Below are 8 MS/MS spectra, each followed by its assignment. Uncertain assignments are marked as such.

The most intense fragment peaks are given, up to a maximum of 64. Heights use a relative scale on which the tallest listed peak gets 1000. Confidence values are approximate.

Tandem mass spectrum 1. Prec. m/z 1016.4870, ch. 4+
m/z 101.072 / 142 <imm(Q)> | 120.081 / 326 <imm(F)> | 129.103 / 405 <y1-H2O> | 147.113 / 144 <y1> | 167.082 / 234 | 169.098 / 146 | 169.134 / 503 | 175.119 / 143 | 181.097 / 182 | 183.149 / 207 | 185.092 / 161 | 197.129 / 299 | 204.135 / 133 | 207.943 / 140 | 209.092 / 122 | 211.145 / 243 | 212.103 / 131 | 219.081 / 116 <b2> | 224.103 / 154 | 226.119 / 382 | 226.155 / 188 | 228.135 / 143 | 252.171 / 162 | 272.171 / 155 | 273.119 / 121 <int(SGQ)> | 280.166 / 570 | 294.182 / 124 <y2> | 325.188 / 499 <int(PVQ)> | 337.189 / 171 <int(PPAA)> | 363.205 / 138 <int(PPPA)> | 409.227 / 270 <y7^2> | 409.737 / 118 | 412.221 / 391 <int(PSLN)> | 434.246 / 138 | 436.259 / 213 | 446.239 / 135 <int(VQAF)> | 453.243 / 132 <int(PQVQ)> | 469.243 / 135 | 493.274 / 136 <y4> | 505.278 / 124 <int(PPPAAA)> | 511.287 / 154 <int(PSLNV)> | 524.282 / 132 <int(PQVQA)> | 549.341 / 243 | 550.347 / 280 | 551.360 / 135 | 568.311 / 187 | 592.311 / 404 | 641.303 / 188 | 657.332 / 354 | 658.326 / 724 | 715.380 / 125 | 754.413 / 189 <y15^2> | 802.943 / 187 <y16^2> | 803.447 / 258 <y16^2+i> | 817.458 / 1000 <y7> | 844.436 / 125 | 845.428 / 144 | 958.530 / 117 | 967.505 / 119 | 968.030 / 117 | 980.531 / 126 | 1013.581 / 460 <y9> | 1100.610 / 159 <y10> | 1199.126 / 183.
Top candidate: SMSGQS(+79.97)FDDVFGPSLNVPVQSPTPPPAAASPVPQVQAFK at M+1
Confidence: less likely
Runners-up: SMS(+79.97)GQSFDDVFGPSLNVPVQSPTPPPAAASPVPQVQAFK at M+1 - less likely; SMSGQSFDDVFGPSLNVPVQS(+79.97)PTPPPAAASPVPQVQAFK at M+1 - less likely; SMSGQS(+79.97)FDDVFGPSLN(+0.98)VPVQSPTPPPAAASPVPQVQAFK - less likely
Neutral mass: 4061.919 Da (M+1 peak)

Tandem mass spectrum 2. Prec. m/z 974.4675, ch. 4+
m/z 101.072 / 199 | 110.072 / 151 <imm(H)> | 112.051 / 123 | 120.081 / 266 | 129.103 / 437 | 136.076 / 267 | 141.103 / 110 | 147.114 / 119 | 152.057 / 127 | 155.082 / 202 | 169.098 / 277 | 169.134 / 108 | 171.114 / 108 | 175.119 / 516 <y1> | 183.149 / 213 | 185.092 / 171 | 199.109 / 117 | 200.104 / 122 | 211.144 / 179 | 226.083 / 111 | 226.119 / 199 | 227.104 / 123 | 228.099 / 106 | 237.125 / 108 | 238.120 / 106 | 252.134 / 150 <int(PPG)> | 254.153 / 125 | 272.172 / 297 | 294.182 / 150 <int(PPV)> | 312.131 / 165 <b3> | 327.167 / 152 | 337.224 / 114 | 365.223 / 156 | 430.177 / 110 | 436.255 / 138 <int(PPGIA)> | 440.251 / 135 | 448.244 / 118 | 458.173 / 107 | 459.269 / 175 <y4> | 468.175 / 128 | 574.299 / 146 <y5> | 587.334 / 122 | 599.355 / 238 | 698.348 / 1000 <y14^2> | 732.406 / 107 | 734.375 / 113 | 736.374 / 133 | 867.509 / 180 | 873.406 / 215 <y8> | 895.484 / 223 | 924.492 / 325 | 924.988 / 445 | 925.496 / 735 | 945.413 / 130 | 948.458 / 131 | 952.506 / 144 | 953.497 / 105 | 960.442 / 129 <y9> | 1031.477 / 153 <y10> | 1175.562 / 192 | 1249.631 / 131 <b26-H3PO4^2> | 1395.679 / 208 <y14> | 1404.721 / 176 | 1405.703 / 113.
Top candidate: SHSLTDGVAS(+79.97)APLESPPVTSPTTSVPPGIASPSDDNGIR at M+1
Confidence: less likely
Runners-up: SHSLT(+79.97)DGVASAPLESPPVTSPTTSVPPGIASPSDDNGIR at M+1 - less likely; S(+79.97)HSLTDGVASAPLESPPVTSPTTSVPPGIASPSDDNGIR at M+1 - less likely; SHSLTDGVASAPLES(+79.97)PPVTSPTTSVPPGIASPSDDNGIR at M+1 - less likely
Same sequence; the site is what is uncertain.
Neutral mass: 3893.841 Da (M+1 peak)

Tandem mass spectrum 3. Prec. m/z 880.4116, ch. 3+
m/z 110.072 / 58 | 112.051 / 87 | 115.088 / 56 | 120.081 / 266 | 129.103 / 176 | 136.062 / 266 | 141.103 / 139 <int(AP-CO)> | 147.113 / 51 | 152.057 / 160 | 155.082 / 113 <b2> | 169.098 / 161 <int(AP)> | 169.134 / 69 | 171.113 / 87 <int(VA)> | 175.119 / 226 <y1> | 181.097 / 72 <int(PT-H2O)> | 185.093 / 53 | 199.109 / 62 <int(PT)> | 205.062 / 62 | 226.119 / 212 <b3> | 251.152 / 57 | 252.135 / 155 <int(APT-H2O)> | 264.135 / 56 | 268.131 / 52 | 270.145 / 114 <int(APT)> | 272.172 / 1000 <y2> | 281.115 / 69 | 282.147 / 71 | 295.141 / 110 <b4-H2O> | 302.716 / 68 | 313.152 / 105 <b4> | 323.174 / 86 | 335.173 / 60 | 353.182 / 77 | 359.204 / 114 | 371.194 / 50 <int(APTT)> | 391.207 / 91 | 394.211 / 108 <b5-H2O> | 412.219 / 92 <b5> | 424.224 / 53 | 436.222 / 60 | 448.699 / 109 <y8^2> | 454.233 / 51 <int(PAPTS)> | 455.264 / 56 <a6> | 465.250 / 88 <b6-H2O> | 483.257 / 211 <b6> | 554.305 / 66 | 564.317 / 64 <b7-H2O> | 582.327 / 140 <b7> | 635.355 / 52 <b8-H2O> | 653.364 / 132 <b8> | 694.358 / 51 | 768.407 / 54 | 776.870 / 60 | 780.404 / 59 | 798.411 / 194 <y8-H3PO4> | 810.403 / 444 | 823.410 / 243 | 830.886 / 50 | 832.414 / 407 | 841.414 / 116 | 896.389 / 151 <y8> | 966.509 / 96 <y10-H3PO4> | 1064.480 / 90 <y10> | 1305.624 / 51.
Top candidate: PGASVAVAPTTAPATTT(+79.97)PAPTSAST(+79.97)PR at M+1
Confidence: less likely
Runners-up: PGASVAVAPTTAPATT(+79.97)TPAPTSAST(+79.97)PR at M+1 - less likely; PGASVAVAPTTAPATTT(+79.97)PAPTS(+79.97)ASTPR at M+1 - less likely; PGASVAVAPTT(+79.97)APATTTPAPTSAST(+79.97)PR at M+1 - less likely
Same sequence; the site is what is uncertain.
Neutral mass: 2638.213 Da (M+1 peak)

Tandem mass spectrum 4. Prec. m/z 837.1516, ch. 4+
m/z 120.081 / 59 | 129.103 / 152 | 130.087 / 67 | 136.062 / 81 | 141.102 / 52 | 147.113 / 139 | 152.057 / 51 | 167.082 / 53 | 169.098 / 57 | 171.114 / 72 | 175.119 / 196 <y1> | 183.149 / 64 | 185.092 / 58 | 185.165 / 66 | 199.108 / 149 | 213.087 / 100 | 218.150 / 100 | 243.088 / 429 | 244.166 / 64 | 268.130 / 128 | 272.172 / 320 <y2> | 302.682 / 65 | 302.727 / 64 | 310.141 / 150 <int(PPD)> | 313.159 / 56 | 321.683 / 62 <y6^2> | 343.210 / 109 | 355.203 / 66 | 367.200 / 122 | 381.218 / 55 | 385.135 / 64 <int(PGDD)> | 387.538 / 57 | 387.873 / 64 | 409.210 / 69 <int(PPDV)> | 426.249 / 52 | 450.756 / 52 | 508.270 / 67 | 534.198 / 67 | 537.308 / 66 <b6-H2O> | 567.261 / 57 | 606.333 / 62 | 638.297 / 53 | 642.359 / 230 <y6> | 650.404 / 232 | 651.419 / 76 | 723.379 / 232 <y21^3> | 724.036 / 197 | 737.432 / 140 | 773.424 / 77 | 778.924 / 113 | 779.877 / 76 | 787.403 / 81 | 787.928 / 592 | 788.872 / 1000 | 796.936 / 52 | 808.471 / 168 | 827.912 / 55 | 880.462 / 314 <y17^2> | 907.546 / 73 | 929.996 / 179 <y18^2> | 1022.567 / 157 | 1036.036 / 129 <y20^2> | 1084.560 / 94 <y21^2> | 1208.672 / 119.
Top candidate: SISGPIS(+79.97)PGDDAPPDVPNTRPPAASPEPSSVPR at M+1
Confidence: less likely
Runners-up: S(+79.97)ISGPISPGDDAPPDVPNTRPPAASPEPSSVPR at M+1 - less likely; SIS(+79.97)GPISPGDDAPPDVPNTRPPAASPEPSSVPR at M+1 - less likely
Same sequence; the site is what is uncertain.
Neutral mass: 3344.577 Da (M+1 peak)

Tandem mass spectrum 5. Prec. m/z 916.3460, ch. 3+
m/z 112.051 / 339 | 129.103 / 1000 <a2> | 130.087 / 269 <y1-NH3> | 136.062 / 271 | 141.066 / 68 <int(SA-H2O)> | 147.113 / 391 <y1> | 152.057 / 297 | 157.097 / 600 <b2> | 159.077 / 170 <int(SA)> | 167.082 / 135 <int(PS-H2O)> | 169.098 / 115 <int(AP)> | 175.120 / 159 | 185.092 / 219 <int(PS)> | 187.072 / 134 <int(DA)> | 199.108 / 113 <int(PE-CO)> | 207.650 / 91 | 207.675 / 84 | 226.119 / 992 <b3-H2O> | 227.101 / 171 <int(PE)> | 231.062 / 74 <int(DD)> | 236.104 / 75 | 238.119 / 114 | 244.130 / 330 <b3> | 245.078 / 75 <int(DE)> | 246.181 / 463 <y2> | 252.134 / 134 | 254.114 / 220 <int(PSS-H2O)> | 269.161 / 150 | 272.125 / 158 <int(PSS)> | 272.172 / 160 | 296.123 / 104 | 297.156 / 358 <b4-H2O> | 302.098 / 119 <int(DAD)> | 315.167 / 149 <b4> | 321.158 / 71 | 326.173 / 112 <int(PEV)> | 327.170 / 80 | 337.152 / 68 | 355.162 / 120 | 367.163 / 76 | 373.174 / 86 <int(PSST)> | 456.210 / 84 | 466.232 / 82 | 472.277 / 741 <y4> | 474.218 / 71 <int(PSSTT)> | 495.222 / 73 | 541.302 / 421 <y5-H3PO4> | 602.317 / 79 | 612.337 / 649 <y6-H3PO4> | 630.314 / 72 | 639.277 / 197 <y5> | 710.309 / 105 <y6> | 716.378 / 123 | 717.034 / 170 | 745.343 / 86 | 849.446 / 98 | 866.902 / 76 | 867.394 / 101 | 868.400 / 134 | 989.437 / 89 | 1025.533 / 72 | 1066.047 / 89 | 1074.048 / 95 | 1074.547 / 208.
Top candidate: GVSAPSSTTGVDADDDES(+79.97)S(+79.97)VAS(+79.97)PEVK
Confidence: less likely
Runners-up: GVSAPSS(+79.97)TTGVDADDDES(+79.97)SVAS(+79.97)PEVK - less likely; GVSAPSST(+79.97)TGVDADDDES(+79.97)SVAS(+79.97)PEVK - less likely; GVSAPSSTT(+79.97)GVDADDDES(+79.97)SVAS(+79.97)PEVK - less likely
Same sequence; the site is what is uncertain.
Neutral mass: 2746.016 Da

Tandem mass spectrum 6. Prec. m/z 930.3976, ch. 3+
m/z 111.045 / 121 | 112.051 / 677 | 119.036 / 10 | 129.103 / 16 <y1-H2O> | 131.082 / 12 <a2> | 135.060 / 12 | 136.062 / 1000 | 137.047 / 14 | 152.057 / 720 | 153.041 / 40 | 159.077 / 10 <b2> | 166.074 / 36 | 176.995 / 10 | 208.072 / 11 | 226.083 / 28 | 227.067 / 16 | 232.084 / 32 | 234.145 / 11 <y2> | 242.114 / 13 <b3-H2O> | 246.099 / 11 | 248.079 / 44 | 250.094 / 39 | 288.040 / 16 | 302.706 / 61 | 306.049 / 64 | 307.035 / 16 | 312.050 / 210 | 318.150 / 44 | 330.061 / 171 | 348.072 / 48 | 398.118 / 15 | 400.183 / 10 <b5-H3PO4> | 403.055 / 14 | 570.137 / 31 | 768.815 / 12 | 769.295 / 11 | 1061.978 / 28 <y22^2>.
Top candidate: SATGT(+79.97)PAPGTDAENGTTTGGEGKSEAESK at M+1
Confidence: less likely
Runners-up: SAT(+79.97)GTPAPGTDAENGTTTGGEGKSEAESK at M+1 - less likely; SATGTPAPGTDAENGTTTGGEGKS(+79.97)EAESK at M+1 - less likely
Same sequence; the site is what is uncertain.
Neutral mass: 2788.171 Da (M+1 peak)

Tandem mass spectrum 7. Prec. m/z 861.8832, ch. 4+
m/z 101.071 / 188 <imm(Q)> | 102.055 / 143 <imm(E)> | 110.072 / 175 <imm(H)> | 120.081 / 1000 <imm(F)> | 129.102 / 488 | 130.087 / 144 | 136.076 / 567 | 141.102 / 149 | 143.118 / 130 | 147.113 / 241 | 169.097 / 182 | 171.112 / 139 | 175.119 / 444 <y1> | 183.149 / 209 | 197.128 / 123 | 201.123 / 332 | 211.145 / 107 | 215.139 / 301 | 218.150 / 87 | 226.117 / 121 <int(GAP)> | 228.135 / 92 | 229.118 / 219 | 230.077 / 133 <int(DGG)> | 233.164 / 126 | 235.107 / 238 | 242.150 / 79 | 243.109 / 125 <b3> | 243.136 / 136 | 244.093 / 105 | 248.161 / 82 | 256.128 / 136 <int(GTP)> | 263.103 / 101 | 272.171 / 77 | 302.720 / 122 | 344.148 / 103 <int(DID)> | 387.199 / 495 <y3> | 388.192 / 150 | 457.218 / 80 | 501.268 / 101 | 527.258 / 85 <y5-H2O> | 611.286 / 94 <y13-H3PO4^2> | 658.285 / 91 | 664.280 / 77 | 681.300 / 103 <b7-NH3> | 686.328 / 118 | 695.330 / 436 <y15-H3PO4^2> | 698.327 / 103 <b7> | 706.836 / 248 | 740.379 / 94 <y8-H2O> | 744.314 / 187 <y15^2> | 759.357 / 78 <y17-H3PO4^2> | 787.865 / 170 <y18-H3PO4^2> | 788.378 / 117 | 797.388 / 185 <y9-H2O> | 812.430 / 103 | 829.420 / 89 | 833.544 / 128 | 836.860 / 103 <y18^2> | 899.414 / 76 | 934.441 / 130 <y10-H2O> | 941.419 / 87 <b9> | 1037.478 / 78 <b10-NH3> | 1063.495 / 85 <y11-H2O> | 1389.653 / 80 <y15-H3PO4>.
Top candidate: GGQQNNVENLLDIDFDGGAPAS(+79.97)AEHGGGVGTPDR
Confidence: highly likely
Runners-up: none
Neutral mass: 3443.504 Da

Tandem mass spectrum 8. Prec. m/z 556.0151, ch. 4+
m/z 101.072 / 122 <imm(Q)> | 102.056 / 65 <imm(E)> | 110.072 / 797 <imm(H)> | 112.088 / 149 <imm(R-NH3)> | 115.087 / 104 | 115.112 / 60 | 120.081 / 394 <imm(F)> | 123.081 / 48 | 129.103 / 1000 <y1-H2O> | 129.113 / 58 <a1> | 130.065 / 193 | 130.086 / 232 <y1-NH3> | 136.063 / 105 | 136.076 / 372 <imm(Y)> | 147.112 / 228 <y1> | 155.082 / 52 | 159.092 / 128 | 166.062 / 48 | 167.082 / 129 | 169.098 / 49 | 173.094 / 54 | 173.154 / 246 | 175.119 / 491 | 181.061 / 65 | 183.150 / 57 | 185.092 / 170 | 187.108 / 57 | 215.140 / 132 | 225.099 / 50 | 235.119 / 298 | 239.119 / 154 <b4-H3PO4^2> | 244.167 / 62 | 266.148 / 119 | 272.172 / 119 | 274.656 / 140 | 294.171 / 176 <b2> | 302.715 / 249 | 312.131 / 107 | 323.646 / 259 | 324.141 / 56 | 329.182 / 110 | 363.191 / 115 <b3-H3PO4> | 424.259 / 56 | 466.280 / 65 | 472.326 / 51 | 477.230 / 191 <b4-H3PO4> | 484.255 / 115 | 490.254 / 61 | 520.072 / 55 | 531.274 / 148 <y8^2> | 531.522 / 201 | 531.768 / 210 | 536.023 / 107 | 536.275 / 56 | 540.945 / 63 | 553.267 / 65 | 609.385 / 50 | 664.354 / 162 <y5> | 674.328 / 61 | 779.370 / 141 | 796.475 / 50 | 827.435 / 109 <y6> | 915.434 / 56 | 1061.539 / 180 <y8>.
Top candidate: RHS(+79.97)NVSNPSVPHYLEQFK at M+2
Confidence: about even
Runners-up: none
Neutral mass: 2220.031 Da (M+2 peak)

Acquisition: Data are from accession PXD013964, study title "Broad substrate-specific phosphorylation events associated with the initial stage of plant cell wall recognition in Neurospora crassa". In terms of species, the sample is from Neurospora crassa. Digestion protease: trypsin. The data come from Q Exactive.